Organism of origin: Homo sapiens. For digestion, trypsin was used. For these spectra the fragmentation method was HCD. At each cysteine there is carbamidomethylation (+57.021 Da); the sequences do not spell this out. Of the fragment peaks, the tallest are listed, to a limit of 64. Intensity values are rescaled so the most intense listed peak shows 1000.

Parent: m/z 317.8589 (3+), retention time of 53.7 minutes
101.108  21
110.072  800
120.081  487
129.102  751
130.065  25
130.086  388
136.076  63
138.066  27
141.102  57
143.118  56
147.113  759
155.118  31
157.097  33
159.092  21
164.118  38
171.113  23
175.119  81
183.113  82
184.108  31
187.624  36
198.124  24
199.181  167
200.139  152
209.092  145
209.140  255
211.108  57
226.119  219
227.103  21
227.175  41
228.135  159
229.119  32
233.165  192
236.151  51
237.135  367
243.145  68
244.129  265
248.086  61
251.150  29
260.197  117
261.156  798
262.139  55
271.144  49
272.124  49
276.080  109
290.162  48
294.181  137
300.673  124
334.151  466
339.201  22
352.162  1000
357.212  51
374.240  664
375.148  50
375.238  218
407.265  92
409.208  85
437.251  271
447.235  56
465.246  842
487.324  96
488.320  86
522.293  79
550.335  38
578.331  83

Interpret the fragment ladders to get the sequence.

Precursor at m/z 317.8589 and 3+, hence neutral mass 950.555 Da.

Reading from the C-terminal end, the y series starts at water plus a proton (19.018):
y1 147.113: +128.095 = K
y2 261.156: +114.043 = N
y3 374.240: +113.084 = L/I
y4 487.324: +113.084 = L/I
Delta (MH+ - last y): 464.24 = a gap, left open

Reading from the N-terminal end, the b series starts at a proton (1.007):
b2 237.135: +236.128 = possibly H + V
b3 352.162: +115.027 = D
b4 465.246: +113.084 = L/I
b5 578.331: +113.085 = L/I
Last b ion to MH+ minus water: 355.22 = a gap, left open

Combined: [236.128]DLLLNK. These steps give only the mass of each gap. Leu and Ile weigh the same, so both are written L.

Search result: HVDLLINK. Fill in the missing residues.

HV weighs 236.127, for the gap of 236.128.
Calculated mass 950.555 Da; observed 950.555 Da.

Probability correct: 99%
Fragment assignments: y1 147.113, y2 261.156, y3 374.240, y3^2+ 187.624, y4 487.324, b2 237.135, b3 352.162, b4 465.246, b5 578.331, y1-H2O 129.102, y1-NH3 130.086, y2-H2O 243.145, y2-NH3 244.129, y3-NH3 357.212, b3-H2O 334.151, b4-H2O 447.235, a2 209.140, a4 437.251, a5 550.335, int(LL-CO) 199.181, int(IN-CO) 200.139, int(LL) 227.175, int(IN) 228.135, int(DL) 229.119, Imm-K 101.108, Imm-H 110.072